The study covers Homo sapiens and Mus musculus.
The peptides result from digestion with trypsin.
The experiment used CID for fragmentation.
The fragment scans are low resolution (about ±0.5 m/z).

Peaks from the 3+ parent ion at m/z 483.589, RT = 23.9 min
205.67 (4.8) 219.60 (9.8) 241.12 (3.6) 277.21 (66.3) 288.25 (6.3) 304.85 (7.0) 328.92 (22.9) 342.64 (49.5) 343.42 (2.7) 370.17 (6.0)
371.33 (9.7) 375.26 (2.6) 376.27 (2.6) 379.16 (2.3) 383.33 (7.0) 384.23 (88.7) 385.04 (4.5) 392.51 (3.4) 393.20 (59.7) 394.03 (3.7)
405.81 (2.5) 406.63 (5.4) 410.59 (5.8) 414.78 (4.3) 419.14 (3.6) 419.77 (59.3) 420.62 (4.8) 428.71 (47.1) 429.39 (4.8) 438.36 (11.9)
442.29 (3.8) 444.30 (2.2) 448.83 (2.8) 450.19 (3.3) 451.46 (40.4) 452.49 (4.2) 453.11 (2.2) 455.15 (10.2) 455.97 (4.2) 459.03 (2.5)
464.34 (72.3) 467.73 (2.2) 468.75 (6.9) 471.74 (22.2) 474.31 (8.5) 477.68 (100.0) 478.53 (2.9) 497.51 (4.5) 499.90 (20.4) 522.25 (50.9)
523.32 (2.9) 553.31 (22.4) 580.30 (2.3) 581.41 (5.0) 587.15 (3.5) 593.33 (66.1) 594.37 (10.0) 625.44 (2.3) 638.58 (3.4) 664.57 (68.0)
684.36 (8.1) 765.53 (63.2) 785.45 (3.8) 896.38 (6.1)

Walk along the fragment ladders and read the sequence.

Given a precursor m/z of 483.589 and a charge of 3+, the neutral mass equals 1447.745 Da.

y ions, from the C-terminus, starting at water plus a proton (19.018):
y2 288.25: +269.23 = a gap consistent with L/I + R
y3 451.46: +163.21 = Y
y4 522.25: +70.79 = A
y5 593.33: +71.08 = A
y6 664.57: +71.24 = A
y7 765.53: +100.96 = T
y8 896.38: +130.85 = M
Remainder from the last y ion to MH+: 552.37 = a gap consistent with C(+57.02) + Y, or H + W, after taking off the terminal +229.16

b series, read from the N-terminus, beginning at a proton (1.007):
b2 438.36: +437.35 = a gap consistent with A + H, after taking off the terminal +229.16
b3 553.31: +114.95 = D
b4 684.36: +131.05 = M
b5 785.45: +101.09 = T

The steps fix <gap 437.35>DMTAAAY<gap 269.23>, where a mass stands for residues that they leave open.

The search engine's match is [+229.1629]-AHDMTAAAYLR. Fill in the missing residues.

The gap of 437.35 is [+229.1629]-AH, calculated 437.259.
The gap of 269.23 is LR, calculated 269.185.
Total: 1447.744 Da calculated, 1447.745 Da from the precursor.

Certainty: secure, 99%
Interpreted peaks:
- b2 2+, 219.60
- b3 2+, 277.21
- y2, 288.25
- b4 2+, 342.64
- y7 2+, 383.33
- b5 2+, 393.20
- b6-H2O 2+, 419.77
- b6 2+, 428.71
- b2, 438.36
- y8 2+, 448.83
- y3, 451.46
- y3 isotope, 452.49
- b7-H2O 2+, 455.15
- b7 2+, 464.34
- prec-H2O 3+, 477.68
- b8 2+, 499.90
- y4, 522.25
- y4 isotope, 523.32
- b3, 553.31
- b9 2+, 581.41
- y5, 593.33
- y5 isotope, 594.37
- y6, 664.57
- b4, 684.36
- y7, 765.53
- b5, 785.45
- y8, 896.38